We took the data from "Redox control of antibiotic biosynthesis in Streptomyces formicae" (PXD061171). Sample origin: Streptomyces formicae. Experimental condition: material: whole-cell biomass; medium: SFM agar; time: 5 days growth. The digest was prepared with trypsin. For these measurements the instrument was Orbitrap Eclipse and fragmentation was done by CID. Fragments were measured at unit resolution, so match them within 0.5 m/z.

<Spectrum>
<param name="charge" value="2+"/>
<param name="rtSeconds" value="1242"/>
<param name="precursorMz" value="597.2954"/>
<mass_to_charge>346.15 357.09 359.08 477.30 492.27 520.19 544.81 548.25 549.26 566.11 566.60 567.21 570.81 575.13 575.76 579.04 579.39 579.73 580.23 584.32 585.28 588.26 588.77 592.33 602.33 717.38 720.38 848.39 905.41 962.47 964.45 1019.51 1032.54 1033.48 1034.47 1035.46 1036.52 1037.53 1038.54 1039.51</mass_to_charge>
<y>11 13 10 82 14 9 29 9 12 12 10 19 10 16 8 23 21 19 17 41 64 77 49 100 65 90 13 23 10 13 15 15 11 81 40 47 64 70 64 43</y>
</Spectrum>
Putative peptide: (tmtpro)-GDDQQGGGR 0.99
Elemental formula: C40[13C]7H77N15[15N]2O19 | Theoretical neutral mass: 1192.5757 Da | Precursor error: +0.4 ppm | Explained intensity: 37% | From protein: Transcription termination factor Rho (rho, A0A291QGB5) | Position in protein: 224-232 | Organism: Streptomyces formicae
Labelled peaks: y4 = 346.15 | b2 = 477.30 | p-H2O++ = 588.26 | b3 = 592.33 | y6 = 602.33 | y7 = 717.38 | b4 = 720.38 | b5 = 848.39 | b6 = 905.41 | b7 = 962.47 | b8 = 1019.51